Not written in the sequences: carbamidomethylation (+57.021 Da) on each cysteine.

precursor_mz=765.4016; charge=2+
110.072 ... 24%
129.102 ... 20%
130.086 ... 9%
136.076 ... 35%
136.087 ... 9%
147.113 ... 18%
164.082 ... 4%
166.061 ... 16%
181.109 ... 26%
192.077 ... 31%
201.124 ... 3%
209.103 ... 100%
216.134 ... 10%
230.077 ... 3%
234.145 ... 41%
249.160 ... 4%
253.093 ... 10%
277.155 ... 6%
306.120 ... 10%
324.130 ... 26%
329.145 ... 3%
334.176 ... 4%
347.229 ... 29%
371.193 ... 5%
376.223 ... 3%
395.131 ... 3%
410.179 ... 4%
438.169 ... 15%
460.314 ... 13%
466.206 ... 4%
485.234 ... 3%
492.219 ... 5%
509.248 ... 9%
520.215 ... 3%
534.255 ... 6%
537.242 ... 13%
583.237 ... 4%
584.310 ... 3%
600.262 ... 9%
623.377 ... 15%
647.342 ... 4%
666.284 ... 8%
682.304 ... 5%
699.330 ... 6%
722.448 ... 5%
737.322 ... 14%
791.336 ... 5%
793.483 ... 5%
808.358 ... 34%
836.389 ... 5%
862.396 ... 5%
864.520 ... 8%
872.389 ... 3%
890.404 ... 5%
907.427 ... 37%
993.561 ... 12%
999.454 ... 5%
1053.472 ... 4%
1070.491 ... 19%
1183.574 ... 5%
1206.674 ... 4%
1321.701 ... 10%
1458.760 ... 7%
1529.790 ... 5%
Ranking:
- AHDNVEAAVYILSK, 99%
Modifications: none | Theoretical neutral mass: 1528.7886 Da | Intensity explained: 84% | From protein: Elongation factor Tu (LOC118266754, A0A2H1X2I4) | Protein positions: 349-362
Peaks accounted for:
209.103,b2
234.145,y2
907.427,b9
136.076,Imm-Y
808.358,b8
347.229,y3
324.130,b3
181.109,a2
110.072,Imm-H
129.102,y1-H2O
1070.491,b10
147.113,y1
623.377,y5
438.169,b4
737.322,b7
460.314,y4
537.242,b5
993.561,y9
216.134,y2-H2O
253.093,HD internal
1321.701,y12
306.120,b3-H2O
509.248,a5
130.086,y1-NH3
666.284,b6
864.520,y8
1458.760,y13
277.155,YI internal
1183.574,b11
722.448,y6
791.336,b8-NH3
1529.790,p
890.404,b9-NH3
793.483,y7
371.193,VEAA internal
1206.674,y11
249.160,YI-CO internal
1053.472,b10-NH3
410.179,a4
334.176,AVY internal
466.206,HDNV internal
520.215,b5-NH3
201.124,LS internal
230.077,DN internal
376.223,VYI internal
329.145,DNV internal

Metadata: The study covers Spodoptera frugiperda and Trichoplusia ni. Sample details: strain: Sf21; material: cells; extract: tryptic peptides, high pH reversed-phase prefractionated; method: MaxQuant Andromeda peak list, HCD FTMS. The proteins underwent trypsin digestion. The software merged each recognised isotope cluster into one peak at charge 1.